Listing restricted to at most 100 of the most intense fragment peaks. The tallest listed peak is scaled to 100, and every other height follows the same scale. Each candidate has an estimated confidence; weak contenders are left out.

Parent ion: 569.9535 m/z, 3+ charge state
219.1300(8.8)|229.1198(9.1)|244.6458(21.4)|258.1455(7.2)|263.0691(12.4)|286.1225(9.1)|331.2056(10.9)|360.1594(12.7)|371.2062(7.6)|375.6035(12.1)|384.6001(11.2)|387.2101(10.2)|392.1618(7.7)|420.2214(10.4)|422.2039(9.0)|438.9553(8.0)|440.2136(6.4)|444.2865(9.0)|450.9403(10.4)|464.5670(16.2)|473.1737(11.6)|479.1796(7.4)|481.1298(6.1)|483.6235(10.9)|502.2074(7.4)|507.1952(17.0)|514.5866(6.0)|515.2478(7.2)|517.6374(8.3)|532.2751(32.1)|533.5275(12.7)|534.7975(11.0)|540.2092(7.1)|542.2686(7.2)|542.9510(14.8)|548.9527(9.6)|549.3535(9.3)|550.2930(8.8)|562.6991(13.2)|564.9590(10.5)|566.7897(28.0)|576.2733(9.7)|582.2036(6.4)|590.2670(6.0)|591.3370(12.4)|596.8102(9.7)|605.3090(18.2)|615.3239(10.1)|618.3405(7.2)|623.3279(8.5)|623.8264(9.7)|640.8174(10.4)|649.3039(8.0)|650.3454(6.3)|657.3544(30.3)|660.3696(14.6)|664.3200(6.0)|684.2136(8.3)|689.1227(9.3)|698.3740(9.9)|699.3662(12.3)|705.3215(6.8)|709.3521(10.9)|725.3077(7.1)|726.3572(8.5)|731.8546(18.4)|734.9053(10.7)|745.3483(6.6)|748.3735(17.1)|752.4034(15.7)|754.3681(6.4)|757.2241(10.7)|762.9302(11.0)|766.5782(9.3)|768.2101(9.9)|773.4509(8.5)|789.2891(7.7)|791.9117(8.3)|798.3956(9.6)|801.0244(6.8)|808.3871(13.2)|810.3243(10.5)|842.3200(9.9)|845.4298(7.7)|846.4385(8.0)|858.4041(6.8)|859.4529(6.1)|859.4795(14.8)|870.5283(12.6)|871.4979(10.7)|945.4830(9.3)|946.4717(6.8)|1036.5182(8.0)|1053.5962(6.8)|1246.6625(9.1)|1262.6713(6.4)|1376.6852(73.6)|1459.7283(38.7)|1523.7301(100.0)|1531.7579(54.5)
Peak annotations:
- 532.2751: y4
- 660.3696: y5
- 773.4509: y6
- 566.7897: y9^2+
- 623.3279: y10^2+
- 1523.7301: y12
- 515.2478: y4-17
- 1459.7283: y12-64
- 623.8264: y10^2+ isotope
Best hit: IAMM(ox)LDM(ox)PLKDIER
Match confidence: 50%
Other possibilities: IAM(ox)MLDM(ox)PLKDIER, probability 40%
Measured neutral mass: 1706.839 Da

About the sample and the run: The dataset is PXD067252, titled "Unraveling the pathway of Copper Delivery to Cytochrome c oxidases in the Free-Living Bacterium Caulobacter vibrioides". Organism: Caulobacter vibrioides NA1000. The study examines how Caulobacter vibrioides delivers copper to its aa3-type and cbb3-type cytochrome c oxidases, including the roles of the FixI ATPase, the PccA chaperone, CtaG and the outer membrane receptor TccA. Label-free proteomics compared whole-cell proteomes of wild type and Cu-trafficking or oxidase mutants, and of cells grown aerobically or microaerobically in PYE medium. Recorded for this sample: strain: NA1000; material: whole cells. The proteins had been digested by trypsin. Acquired on timsTOF Pro.